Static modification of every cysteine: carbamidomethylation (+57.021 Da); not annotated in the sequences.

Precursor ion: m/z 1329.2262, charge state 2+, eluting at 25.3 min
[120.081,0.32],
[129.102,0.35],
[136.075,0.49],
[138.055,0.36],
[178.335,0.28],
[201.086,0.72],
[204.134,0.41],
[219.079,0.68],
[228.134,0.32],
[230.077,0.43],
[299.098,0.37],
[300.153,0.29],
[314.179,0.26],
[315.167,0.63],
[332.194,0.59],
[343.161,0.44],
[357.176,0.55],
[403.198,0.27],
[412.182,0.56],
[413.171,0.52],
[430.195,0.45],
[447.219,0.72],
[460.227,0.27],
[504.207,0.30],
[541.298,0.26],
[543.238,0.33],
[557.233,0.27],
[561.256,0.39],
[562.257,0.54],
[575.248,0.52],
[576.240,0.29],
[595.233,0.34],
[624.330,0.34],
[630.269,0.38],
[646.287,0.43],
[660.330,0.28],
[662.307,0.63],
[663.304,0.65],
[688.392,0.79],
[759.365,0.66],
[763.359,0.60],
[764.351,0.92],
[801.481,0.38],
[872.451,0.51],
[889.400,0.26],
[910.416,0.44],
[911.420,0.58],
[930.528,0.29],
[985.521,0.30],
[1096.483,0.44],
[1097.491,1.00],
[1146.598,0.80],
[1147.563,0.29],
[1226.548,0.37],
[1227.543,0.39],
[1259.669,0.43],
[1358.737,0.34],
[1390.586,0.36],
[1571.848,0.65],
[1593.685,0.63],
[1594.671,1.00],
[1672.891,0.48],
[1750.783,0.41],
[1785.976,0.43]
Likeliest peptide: AM[+15.9949]LQDIAILTGGVVISEEIGLELEK, probability 0.99
Formula: C117H201N27O40S
Calculated monoisotopic mass: 2656.4245 Da
Explained intensity: 33%
Cleavages seen: 12 of 24
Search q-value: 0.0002
Protein match: Chaperonin GroEL 1 (groEL1, Q9KNR7)
Location: 287-311
Protein's organism: Vibrio cholerae
Residues the ladder does not order: A1-M2, L3-Q4, I6-A7, G11-V13, S16-E18, G20-K25
Identified fragments: 688.39 y6, 801.48 y7, 1146.60 y10, 1259.67 y11, 1358.74 y12, 1571.85 y15, 1672.89 y16, 1785.98 y17, 219.08 b2, 460.23 b4, 575.25 b5, 759.37 b7, 872.45 b8, 985.52 b9, 129.10 y1-H2O, 557.23 b5-H2O, 624.33 b6-CH4SO, 300.15 int. DIA, 315.17 int. TGGV, 357.18 int. LQD, 504.21 int. M[+15.9949]LQD

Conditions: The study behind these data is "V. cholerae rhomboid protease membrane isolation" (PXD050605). Sample organism: Vibrio cholerae O1 biovar El Tor str. N16961. Sample conditions: strain: N16961; material: membrane fraction; fraction: gel band 10. Protease: trypsin. The measurements were made on Orbitrap Fusion Lumos.